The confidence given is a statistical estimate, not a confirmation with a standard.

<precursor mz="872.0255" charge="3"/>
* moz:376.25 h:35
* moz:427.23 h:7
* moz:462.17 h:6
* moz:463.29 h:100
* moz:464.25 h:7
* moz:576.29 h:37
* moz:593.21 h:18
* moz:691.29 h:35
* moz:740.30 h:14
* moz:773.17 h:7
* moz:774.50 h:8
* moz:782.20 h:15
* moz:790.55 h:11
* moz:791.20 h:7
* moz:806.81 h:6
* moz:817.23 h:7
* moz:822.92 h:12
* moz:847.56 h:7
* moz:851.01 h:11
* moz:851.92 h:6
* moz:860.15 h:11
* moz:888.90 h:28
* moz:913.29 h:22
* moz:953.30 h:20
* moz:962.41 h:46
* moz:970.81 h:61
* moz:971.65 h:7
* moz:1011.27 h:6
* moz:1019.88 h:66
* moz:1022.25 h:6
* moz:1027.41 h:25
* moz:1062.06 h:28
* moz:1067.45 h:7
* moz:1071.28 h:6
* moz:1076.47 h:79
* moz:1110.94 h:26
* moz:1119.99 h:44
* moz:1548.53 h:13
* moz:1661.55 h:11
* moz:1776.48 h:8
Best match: (+229.16)-S(+79.97)PVFS(+79.97)DEDS(+79.97)DLDFDISK(+229.16)
ID confidence: 95%
Modifications: a TMT 6/10/11-plex tag on the N-terminus, phosphorylation on S1, phosphorylation on S5, phosphorylation on S9 and a TMT 6/10/11-plex tag on K17 | Monoisotopic mass: 2613.0619 Da | Error: -2.8 ppm | Matched intensity: 84% | Cleavages seen: 10 of 16 | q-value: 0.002 | Residues the ladder does not order: S1-V3, S5-D6, E7-D10
Fragment ions:
* moz:376.25 h:35 annotation:y1
* moz:427.23 h:7 annotation:n/a
* moz:462.17 h:6 annotation:n/a
* moz:463.29 h:100 annotation:y2
* moz:464.25 h:7 annotation:y2 iso1
* moz:576.29 h:37 annotation:y3
* moz:593.21 h:18 annotation:b3
* moz:691.29 h:35 annotation:y4
* moz:740.30 h:14 annotation:b4
* moz:773.17 h:7 annotation:n/a
* moz:774.50 h:8 annotation:b10^2
* moz:782.20 h:15 annotation:b11-98^2
* moz:790.55 h:11 annotation:n/a
* moz:791.20 h:7 annotation:n/a
* moz:806.81 h:6 annotation:n/a
* moz:817.23 h:7 annotation:n/a
* moz:822.92 h:12 annotation:n/a
* moz:847.56 h:7 annotation:n/a
* moz:851.01 h:11 annotation:n/a
* moz:851.92 h:6 annotation:n/a
* moz:860.15 h:11 annotation:n/a
* moz:888.90 h:28 annotation:b12^2 or y13-98^2
* moz:913.29 h:22 annotation:b13-98^2
* moz:953.30 h:20 annotation:b13-18^2 or y6
* moz:962.41 h:46 annotation:b13^2
* moz:970.81 h:61 annotation:b14-98^2
* moz:971.65 h:7 annotation:n/a
* moz:1011.27 h:6 annotation:n/a
* moz:1019.88 h:66 annotation:b14^2
* moz:1022.25 h:6 annotation:b6
* moz:1027.41 h:25 annotation:b15-98^2
* moz:1062.06 h:28 annotation:n/a
* moz:1067.45 h:7 annotation:b15-18^2
* moz:1071.28 h:6 annotation:b16-98^2
* moz:1076.47 h:79 annotation:b15^2
* moz:1110.94 h:26 annotation:b16-18^2
* moz:1119.99 h:44 annotation:b16^2
* moz:1548.53 h:13 annotation:b10
* moz:1661.55 h:11 annotation:b11
* moz:1776.48 h:8 annotation:b12

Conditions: organism=Homo sapiens. Sample details: strain: HEK293T; material: cells; extract: phosphopeptide enrichment (Fe-NTA); fraction: 3. The digesting enzyme was trypsin. Acquired on Orbitrap Fusion Lumos with CID. Fragments were measured at unit resolution, so match them within 0.5 m/z.